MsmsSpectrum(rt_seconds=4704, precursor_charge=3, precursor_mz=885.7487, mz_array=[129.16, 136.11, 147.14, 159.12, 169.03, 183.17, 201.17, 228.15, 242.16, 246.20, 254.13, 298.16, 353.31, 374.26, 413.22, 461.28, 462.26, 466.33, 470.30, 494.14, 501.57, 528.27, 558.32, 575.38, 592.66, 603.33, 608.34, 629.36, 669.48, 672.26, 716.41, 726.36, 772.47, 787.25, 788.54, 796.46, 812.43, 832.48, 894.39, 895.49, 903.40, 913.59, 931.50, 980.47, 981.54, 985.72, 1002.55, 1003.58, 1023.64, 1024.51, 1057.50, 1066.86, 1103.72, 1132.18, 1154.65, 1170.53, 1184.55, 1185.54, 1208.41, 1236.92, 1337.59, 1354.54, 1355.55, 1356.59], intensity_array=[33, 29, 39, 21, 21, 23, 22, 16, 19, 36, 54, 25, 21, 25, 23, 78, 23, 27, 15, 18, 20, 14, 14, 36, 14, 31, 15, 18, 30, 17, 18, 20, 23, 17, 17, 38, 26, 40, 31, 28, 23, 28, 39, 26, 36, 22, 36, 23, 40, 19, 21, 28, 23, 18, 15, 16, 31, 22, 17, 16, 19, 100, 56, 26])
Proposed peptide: VSTTENSLVALSVPAEDDTC(triox)NSQVK
Confidence: 85%
Other possibilities: -
Modifications: trioxidation on C20
Formula: C107H179N29O47S
Precursor mass error: +0.5 ppm
Bond coverage: 13 of 24
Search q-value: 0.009
From protein: LIM domain and actin-binding protein 1 (Lima1, Q9ERG0)
Location: 323-347
Taxon: Mus musculus
Measured neutral mass: 2654.224 Da
Peak labels:
- 147.14: y1
- 246.20: y2
- 374.26: y3
- 461.28: y4
- 575.38: y5
- 726.36: y6
- 1057.50: y9
- 629.36: y11²⁺
- 1354.54: y12
- 1184.55: y22²⁺
- 832.48: b8
- 931.50: b9
- 1002.55: b10
- 129.16: y1-H2O
- 228.15: y2-H2O
- 1337.59: y12-NH3
- 169.03: b2-H2O
- 159.12: a2
- 558.32: y5-NH3 or b11²⁺
- 462.26: y4 13C
- 1003.58: b10 13C
- 1355.55: y12 13C

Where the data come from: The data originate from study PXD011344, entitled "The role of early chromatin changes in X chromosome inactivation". The sample under study is from Mus musculus. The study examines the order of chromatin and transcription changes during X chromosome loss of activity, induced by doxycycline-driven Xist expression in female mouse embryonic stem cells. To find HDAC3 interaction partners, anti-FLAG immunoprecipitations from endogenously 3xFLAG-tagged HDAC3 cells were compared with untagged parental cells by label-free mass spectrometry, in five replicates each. Conditions of this sample: strain: TX1072 female embryonic stem cell line or derived clone; material: embryonic stem cell nuclear extract; extract: anti-FLAG immunoprecipitation, on-bead digest. Cleavage enzyme: trypsin. Acquisition: HCD on Orbitrap Fusion. Expect fragment mass errors of up to 0.5 m/z.